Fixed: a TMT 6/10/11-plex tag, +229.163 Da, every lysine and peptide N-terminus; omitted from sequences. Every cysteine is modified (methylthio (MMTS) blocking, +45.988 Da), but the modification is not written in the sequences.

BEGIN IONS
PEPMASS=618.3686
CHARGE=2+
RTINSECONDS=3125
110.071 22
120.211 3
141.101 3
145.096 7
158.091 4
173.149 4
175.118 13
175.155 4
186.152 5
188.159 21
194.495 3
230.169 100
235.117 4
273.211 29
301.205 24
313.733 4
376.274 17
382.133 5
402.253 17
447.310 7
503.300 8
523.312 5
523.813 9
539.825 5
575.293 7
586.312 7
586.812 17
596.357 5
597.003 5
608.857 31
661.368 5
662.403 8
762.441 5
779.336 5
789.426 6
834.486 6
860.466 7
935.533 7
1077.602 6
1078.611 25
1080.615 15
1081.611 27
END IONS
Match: ATTASQAK, probability 99%
PTMs: only the fixed ones
Chemical formula: C47[13C]8H96N12[15N]2O17
Precursor mass error: -4.9 ppm
Intensity explained: 47%
Backbone bonds with an ion: 7 of 7
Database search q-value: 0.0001
Observed mass: 1234.723 Da
Order not fixed by the main ion series: none
Interpreted peaks:
cleaved tag: 230.169
a(1): 273.211
b(1): 301.205
b(2): 402.253
y(1): 376.274
b(3): 503.300
y(4): 662.403
b(7): 860.466
y(7): 935.533
y(2): 447.310
y(6): 834.486
b(6): 789.426
b(5): 661.368

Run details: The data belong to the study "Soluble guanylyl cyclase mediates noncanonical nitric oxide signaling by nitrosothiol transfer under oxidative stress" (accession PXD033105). The study covers Mus musculus and Rattus norvegicus. Proteins were cut into peptides with trypsin. Tandem mass spectra were obtained on Q Exactive HF.